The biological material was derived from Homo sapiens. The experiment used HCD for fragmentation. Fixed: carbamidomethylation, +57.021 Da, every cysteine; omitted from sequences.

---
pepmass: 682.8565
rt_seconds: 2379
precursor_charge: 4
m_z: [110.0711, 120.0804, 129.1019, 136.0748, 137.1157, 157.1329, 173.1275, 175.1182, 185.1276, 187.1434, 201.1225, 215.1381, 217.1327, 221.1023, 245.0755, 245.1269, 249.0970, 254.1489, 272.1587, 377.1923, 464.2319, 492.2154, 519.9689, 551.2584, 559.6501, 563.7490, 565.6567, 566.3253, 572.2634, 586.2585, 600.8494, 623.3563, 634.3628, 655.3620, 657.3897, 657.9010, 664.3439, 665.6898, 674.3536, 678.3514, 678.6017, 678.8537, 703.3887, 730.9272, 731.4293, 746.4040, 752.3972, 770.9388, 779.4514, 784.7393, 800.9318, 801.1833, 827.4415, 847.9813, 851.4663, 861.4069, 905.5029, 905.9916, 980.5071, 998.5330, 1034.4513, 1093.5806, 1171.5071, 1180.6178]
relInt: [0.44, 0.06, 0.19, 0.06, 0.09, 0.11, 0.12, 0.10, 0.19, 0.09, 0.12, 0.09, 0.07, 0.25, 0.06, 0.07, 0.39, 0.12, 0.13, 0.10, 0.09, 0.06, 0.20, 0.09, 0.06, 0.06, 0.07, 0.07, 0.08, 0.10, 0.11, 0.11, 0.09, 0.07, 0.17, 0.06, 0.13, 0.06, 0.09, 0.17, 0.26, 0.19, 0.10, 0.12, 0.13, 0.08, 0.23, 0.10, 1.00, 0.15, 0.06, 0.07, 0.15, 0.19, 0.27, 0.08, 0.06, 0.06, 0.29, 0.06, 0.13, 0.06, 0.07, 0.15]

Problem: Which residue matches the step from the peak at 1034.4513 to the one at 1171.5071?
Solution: The spacing of 137.0558 matches histidine (H), whose residue mass is 137.0589.

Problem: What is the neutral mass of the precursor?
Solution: 2727.397 Da, from (m/z − 1.00728) × 4.

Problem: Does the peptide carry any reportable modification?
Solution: Yes. The peptide carries the following: cyclisation to pyroglutamate on the N-terminus.

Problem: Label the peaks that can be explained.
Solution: 175.1182 (y1), 655.3620 (y5), 600.8494 (y9^2), 657.3897 (y10^2), 730.9272 (y11^2), 779.4514 (y12^2), 519.9689 (y12^3), 847.9813 (y13^2), 565.6567 (y13^3), 905.5029 (y14^2), 665.6898 (y16^3), 703.3887 (y17^3), 746.4040 (y18^3), 784.7393 (y19^3), 827.4415 (y20^3), 249.0970 (b2), 377.1923 (b3), 492.2154 (b4), 1034.4513 (b9), 1171.5071 (b10), 586.2585 (b10^2), 770.9388 (y12-NH3^2), 221.1023 (a2), 678.3514 (precursor-H2O^4), 678.6017 (precursor-NH3^4), 217.1327 (internal PF-CO), 245.0755 (internal DE), 245.1269 (internal PF), 634.3628 (internal PFIYI), 110.0711 (imm H), 120.0804 (imm F), 136.0748 (imm Y), 678.8537 (precursor-NH3^4+i), 731.4293 (y11^2+i)

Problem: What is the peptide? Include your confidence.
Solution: (-17.03)-QHKDELNADHPFIYIIRHNKTR
Reliability: 99%

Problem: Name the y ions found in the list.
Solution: y1, y5, y9, y10, y11, y12, y13, y14, y16, y17, y18, y19 and y20.